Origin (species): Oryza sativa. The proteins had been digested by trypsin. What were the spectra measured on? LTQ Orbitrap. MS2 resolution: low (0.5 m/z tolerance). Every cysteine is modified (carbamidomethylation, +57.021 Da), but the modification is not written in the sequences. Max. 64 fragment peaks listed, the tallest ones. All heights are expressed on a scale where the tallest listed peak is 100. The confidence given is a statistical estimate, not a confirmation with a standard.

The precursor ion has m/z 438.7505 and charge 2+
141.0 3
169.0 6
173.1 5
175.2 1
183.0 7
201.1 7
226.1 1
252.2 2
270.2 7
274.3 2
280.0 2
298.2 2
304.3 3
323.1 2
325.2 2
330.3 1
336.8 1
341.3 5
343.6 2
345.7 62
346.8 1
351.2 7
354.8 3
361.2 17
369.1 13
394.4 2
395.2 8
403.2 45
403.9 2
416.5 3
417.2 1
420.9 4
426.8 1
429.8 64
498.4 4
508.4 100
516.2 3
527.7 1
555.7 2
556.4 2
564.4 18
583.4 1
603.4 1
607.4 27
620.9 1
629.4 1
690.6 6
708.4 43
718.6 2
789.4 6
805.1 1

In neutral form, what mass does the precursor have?
The value is 875.486 Da, the product of (m/z − 1.00728) and 2.

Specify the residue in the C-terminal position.
R = arginine.

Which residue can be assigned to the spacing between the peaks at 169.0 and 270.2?
Difference 101.2, in line with threonine (T) (residue mass 101.0).

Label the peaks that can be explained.
mz,ion
274.3,y2 +VR
361.2,y3 +S
508.4,y4 +F
607.4,y5 +V
304.3,y5²⁺
708.4,y6 +T
354.8,y6²⁺
403.2,y7²⁺ +P
169.0,b2 +AP
270.2,b3 +T
369.1,b4 +V
516.2,b5 +F
345.7,y6-H2O²⁺
351.2,b4-H2O
498.4,b5-H2O
141.0,a2
341.3,a4
429.8,precursor-H2O²⁺

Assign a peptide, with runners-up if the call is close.
APTVFSVR, probability 99%

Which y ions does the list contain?
y2, y3, y4, y5, y6 and y7.

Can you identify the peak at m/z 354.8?
m/z 354.8: y6²⁺, the last 6 residues (TVFSVR), charge 2+.